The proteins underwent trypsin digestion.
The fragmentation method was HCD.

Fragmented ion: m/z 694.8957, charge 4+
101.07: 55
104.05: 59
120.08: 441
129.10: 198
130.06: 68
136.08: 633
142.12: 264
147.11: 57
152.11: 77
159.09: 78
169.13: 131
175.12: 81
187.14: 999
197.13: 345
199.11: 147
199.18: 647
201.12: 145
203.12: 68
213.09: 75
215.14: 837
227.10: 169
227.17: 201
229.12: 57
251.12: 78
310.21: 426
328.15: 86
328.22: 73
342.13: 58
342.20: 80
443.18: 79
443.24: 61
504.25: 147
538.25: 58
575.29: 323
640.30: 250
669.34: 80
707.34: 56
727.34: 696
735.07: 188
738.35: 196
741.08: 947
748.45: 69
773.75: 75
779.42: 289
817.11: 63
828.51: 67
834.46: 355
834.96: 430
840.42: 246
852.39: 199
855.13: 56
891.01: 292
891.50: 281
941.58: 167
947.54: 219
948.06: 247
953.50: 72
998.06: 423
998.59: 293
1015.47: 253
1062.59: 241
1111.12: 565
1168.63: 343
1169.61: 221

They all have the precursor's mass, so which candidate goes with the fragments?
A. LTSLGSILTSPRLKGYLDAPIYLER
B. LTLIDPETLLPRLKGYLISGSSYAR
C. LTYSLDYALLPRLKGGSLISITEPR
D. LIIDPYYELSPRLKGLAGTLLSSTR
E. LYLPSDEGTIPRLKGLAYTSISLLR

Answer: B, LTLIDPETLLPRLKGYLISGSSYAR. Matches (b and y ions) = 2 for A, 17 for B, 2 for C, 3 for D and 2 for E.

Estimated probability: 99%
Annotated peaks: 136.08 = immonium Y | 175.12 = y1 | 187.14 = a2 | 197.13 = b2-H2O | 199.11 = internal PE-CO | 199.18 = internal LI-CO | 201.12 = internal IS | 213.09 = internal DP | 215.14 = b2 | 227.10 = internal PE | 227.17 = internal LI | 229.12 = internal ID | 310.21 = b3-H2O | 328.15 = internal PET | 328.22 = b3 | 342.13 = internal DPE | 342.20 = internal LID | 443.18 = internal DPET | 640.30 = y6 | 727.34 = y7 | 741.08 = y20+++ | 779.42 = y21+++ | 817.11 = y22+++ | 834.46 = y15++ | 834.96 = y15++ iso1 | 840.42 = y8 | 891.01 = y16++ | 947.54 = y17++ | 953.50 = y9 | 998.06 = y18++ | 1062.59 = y19++ | 1111.12 = y20++ | 1168.63 = y21++